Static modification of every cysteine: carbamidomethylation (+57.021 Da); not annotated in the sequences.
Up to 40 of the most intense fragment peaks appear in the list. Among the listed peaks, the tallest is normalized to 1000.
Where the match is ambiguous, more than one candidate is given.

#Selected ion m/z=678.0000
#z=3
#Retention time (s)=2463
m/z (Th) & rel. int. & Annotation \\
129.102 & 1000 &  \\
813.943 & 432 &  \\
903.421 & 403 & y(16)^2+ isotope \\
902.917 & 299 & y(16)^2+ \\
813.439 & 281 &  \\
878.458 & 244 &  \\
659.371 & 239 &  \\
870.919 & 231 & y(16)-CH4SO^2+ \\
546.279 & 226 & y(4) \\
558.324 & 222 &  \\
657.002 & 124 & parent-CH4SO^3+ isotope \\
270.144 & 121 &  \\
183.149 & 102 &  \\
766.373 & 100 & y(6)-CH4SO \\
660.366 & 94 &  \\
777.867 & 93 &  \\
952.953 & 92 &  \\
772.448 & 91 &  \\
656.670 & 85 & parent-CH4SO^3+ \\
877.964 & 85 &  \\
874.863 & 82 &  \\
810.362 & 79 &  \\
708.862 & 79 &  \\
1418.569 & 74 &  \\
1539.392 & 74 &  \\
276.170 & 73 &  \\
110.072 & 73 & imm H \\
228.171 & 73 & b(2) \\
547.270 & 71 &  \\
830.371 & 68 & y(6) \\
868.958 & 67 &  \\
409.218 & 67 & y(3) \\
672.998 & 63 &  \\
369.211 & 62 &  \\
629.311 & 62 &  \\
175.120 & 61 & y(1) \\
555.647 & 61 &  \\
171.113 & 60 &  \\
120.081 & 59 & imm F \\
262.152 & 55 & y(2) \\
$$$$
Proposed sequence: KVSVTVSDDGTLHM(+15.99)HFSR (0.90)
Modifications: oxidation on M14 | Formula: C86H138N26O29S | Monoisotopic mass: 2030.9844 Da | Error: -3.0 ppm | Explained intensity: 32% | Source protein: RNA-binding protein NOB1 (NOB1, Q9ULX3) | Residues: 295-312 | Protein's organism: Homo sapiens | Measured neutral mass: 2030.978 Da | Residues whose order the peaks leave open: K1-V2, S3-L12, H13-M14

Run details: This sample is of Homo sapiens origin. The digesting enzyme was trypsin. Spectra were acquired by HCD fragmentation.